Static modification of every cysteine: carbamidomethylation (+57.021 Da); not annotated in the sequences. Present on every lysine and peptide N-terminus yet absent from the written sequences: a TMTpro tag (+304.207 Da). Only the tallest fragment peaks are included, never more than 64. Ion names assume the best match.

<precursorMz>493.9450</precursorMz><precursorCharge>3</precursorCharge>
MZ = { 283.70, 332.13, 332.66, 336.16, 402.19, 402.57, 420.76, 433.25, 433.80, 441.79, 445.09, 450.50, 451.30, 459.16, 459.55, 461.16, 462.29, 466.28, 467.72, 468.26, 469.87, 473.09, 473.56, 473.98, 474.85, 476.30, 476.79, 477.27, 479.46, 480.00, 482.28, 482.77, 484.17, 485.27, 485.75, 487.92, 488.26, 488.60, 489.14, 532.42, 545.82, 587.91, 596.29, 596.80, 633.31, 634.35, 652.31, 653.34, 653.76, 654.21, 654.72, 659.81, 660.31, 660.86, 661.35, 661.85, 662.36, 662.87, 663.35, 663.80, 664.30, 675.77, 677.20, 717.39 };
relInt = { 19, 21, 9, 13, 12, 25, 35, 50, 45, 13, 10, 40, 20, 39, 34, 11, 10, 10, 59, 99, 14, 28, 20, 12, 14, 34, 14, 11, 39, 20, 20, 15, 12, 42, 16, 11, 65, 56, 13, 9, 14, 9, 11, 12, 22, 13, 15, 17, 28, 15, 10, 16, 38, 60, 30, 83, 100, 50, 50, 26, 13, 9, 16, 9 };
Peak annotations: [(461.16, "y4"), (474.85, "b6^2+"), (488.26, "prec-18^3+"), (545.82, "b8^2+"), (596.29, "b9^2+"), (633.31, "y6"), (653.34, "b10^2+")]
Call: SRDAITAATNR - very likely
Modifications: only the fixed ones | Formula: C54[13C]7H107N19[15N]2O21 | Bonds covered: 6 of 10 | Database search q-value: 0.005 | Protein match: Chaperone protein ClpB (clpB, A0A291QCB4) | Protein's organism: Streptomyces formicae | Precursor neutral mass: 1478.813 Da | Stretches of unproven order: S1-I5

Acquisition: Organism of origin: Streptomyces formicae. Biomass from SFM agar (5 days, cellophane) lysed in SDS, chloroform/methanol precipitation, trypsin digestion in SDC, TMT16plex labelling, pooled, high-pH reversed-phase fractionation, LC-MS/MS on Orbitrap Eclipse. Experimental condition: material: whole-cell biomass; medium: SFM agar; time: 5 days growth. The sample was digested using trypsin. Fragmentation was carried out by CID, with Orbitrap Eclipse as the instrument. Fragment m/z values are accurate only to about 0.5.